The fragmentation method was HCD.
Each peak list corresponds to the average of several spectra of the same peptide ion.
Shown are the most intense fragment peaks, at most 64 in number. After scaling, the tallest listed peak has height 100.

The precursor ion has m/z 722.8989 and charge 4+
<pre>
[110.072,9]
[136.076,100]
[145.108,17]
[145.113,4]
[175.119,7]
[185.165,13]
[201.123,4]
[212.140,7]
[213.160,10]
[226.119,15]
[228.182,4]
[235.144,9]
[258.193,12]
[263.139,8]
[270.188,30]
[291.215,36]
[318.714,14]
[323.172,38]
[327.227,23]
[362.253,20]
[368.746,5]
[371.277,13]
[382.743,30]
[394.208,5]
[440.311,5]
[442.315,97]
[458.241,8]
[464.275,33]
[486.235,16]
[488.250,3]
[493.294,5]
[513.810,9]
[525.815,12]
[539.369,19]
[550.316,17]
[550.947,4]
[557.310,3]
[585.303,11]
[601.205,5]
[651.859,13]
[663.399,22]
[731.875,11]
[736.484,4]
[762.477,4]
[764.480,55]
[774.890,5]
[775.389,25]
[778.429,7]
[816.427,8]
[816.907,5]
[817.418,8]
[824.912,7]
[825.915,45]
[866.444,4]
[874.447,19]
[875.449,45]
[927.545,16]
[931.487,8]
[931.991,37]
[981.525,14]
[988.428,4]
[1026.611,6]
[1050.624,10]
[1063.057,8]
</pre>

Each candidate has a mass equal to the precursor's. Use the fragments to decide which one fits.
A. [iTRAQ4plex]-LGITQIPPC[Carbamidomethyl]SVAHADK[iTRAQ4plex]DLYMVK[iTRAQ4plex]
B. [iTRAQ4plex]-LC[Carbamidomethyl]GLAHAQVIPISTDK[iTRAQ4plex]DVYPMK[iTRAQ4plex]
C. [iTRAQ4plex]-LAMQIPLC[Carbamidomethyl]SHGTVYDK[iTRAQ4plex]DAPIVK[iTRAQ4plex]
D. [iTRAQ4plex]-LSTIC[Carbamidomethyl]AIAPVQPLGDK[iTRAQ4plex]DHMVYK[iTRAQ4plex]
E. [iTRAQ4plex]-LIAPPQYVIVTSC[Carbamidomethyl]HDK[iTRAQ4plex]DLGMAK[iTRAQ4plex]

E

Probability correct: 0.99
Annotation:
| m/z | ion |
|---|---|
| 136.08 | imm Y |
| 442.32 | b3 |
| 764.48 | b6 |
| 875.45 | y13 2+ |
| 825.92 | y12 2+ |
| 323.17 | internal PPQ |
| 931.99 | y14 2+ |
| 291.22 | y1 |
| 775.39 | y11 2+ |
| 663.40 | y5 |
| 362.25 | y2 |
| 539.37 | b4 |
| 550.32 | y4 |
| 145.11 | cleaved tag |
| 927.55 | b7 |
| 486.24 | internal PPQY |
| 226.12 | internal PQ |
| 981.53 | y15 2+ |
| 651.86 | y9 2+ |
| 185.17 | internal VI-CO |
| 371.28 | b2 |
| 525.82 | y7 2+ |
| 258.19 | b1 |
| 731.88 | y10 2+ |
| 585.30 | internal PPQYV |
| 1050.62 | y7 |
| 213.16 | internal VI |
| 110.07 | imm H |
| 235.14 | internal YV-CO |
| 263.14 | internal YV |
| 816.43 | y19 3+ |
| 817.42 | y12-H2O 2+ M+1 |
| 1063.06 | y16 2+ |
| 778.43 | y6 |
| 1026.61 | b8 |
| 394.21 | internal APPQ |
| 493.29 | y3 |
| 816.91 | y12-H2O 2+ |
| 201.12 | internal VT |
| 736.48 | a6 |
| 866.44 | y13-H2O 2+ |
| 550.95 | y12 3+ |
| 488.25 | y10 3+ |